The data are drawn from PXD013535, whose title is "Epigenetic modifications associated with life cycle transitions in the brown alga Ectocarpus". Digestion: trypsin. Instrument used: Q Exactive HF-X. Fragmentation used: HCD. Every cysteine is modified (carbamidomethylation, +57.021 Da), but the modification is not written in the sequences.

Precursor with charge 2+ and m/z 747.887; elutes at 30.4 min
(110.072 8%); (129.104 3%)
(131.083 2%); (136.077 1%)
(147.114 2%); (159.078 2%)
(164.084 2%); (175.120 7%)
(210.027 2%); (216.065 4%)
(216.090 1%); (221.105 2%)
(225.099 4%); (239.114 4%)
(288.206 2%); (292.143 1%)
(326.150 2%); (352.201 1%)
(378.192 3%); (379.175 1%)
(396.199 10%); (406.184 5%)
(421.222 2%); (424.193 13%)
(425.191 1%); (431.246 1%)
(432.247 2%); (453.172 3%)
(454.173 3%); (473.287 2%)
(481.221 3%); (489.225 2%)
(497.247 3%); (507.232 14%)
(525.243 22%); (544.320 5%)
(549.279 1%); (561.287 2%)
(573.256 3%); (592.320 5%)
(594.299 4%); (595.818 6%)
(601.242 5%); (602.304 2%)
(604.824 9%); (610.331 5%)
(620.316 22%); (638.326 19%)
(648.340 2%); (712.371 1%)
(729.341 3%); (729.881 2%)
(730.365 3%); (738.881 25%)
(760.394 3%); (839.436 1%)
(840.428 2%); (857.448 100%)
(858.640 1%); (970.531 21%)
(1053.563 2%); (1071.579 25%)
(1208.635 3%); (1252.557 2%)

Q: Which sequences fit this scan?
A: AGASHTIPSEAGQIR
Estimated confidence: 99%

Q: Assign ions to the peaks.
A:
110.07,imm. H
131.08,AS-CO internal
159.08,AS internal
175.12,y1
221.11,HT-H2O internal
225.10,SH internal
239.11,HT internal
288.21,y2
396.20,a5
406.18,b5-H2O
424.19,b5
473.29,y4
497.25,a6
507.23,b6-H2O
525.24,b6
544.32,y5
595.82,y11-H2O++
604.82,y11++
610.33,a7
620.32,b7-H2O
638.33,b7
648.34,y12++
712.37,y14++
738.88,parent-H2O++
760.39,y7
839.44,y8-H2O
840.43,y8-NH3
857.45,y8
970.53,y9
1053.56,y10-H2O
1071.58,y10
1208.64,y11

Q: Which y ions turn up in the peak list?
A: y1, y2, y4, y5, y7, y8, y9, y10, y11, y12 and y14.

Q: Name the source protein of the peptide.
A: Translation initiation factor 5A C-terminal domain-containing protein (Esi_0000_0612, D8LBS0), residues 55 to 69.

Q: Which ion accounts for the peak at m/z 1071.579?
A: Assignment for m/z 1071.579: y10, i.e. the last 10 residues (TIPSEAGQIR), charge 1+.